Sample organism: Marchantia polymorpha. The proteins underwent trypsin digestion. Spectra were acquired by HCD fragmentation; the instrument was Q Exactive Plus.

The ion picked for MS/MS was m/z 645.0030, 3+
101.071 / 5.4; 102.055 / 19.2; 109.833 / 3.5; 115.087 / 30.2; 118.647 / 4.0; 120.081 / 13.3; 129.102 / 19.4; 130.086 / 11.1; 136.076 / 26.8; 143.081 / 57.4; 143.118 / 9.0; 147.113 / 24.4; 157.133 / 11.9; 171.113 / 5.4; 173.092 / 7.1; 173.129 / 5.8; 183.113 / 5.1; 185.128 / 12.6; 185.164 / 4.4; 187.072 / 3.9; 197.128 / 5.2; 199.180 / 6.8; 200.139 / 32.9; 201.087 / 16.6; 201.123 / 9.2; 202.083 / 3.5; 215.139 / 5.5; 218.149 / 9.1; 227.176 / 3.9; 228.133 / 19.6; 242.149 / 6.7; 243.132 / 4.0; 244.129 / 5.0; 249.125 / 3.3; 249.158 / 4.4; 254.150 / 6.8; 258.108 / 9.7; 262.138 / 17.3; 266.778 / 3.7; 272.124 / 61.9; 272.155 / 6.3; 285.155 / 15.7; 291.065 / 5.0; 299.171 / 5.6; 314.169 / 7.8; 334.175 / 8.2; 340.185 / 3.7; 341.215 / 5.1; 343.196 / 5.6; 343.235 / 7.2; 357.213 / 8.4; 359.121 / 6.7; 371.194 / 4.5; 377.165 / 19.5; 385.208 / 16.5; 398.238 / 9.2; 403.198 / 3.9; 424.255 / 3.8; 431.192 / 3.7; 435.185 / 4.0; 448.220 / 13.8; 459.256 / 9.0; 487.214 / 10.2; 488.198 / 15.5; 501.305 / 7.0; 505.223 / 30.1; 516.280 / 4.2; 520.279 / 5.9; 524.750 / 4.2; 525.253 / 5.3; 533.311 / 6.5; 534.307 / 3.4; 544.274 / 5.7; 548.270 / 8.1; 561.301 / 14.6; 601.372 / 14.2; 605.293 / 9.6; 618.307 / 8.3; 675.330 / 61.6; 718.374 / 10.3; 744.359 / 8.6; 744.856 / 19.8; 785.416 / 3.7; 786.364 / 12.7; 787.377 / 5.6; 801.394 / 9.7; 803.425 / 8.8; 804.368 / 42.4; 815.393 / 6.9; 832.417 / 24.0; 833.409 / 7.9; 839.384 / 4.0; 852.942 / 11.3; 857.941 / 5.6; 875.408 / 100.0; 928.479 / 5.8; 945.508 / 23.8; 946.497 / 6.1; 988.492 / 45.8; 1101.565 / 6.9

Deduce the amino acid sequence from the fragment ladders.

The precursor appears at m/z 645.0030 with charge 3+; its neutral mass is 1931.987 Da.

y ladder, read from the C-terminal end, beginning with water plus a proton (19.018):
y1 147.113: +128.095 = K
y2 262.138: +115.025 = D
y3 377.165: +115.027 = D
y4 505.223: +128.058 = Q
y5 618.307: +113.084 = L/I
y6 675.330: +57.023 = G
y7 804.368: +129.038 = E
y8 875.408: +71.040 = A
y9 988.492: +113.084 = L/I
y10 1101.565: +113.073 = L/I
Subtract the last y ion from the whole peptide (MH+): 831.43 = a gap (residues unknown)

b ladder from the N-terminus, baseline proton = 1.007:
b2 143.081: +142.074 = possibly A + A
b3 272.124: +129.043 = E
b4 385.208: +113.084 = L/I
b5 548.270: +163.062 = Y
b6 605.293: +57.023 = G
b7 718.374: +113.081 = L/I
b8 832.417: +114.043 = N
b9 945.508: +113.091 = L/I

Putting the steps together: {142.074}ELYGLNLLAEGLQDDK. This is not a full sequence. Leu and Ile weigh the same, so both are written L.

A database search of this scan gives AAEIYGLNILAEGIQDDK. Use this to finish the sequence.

142.074 Da is AA, whose residues add up to 142.074.
The whole peptide comes to 1931.984 Da, against 1931.987 measured.

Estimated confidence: 99%
Peak annotations:
| m/z | ion |
|---|---|
| 101.071 | Q immonium |
| 102.055 | E immonium |
| 115.087 | a2 |
| 129.102 | y1-H2O |
| 130.086 | y1-NH3 |
| 136.076 | Y immonium |
| 143.081 | b2 |
| 143.118 | GL-CO internal |
| 147.113 | y1 |
| 157.133 | LA-CO internal |
| 171.113 | GL internal |
| 173.092 | AE-CO internal |
| 185.128 | LA internal |
| 187.072 | EG internal |
| 199.180 | IL-CO internal |
| 200.139 | LN-CO internal |
| 201.087 | AE internal |
| 215.139 | EI-CO internal |
| 227.176 | IL internal |
| 228.133 | LN internal |
| 242.149 | IQ internal |
| 243.132 | EI internal |
| 244.129 | a3 |
| 258.108 | AEG internal |
| 262.138 | y2 |
| 272.124 | b3 |
| 285.155 | GLN internal |
| 299.171 | GIQ internal |
| 314.169 | AEI internal |
| 334.175 | IYG internal |
| 341.215 | LNI internal |
| 357.213 | a4 |
| 359.121 | QDD internal |
| 371.194 | LAEG internal |
| 377.165 | y3 |
| 385.208 | b4 |
| 398.238 | GLNI internal |
| 448.220 | YGLN internal |
| 487.214 | y4-H2O |
| 488.198 | y4-NH3 |
| 505.223 | y4 |
| 520.279 | a5 |
| 548.270 | b5 |
| 605.293 | b6 |
| 618.307 | y5 |
| 675.330 | y6 |
| 718.374 | b7 |
| 786.364 | y7-H2O |
| 804.368 | y7 |
| 815.393 | b8-NH3 |
| 832.417 | b8 |
| 875.408 | y8 |
| 928.479 | b9-NH3 |
| 945.508 | b9 |
| 988.492 | y9 |
| 1101.565 | y10 |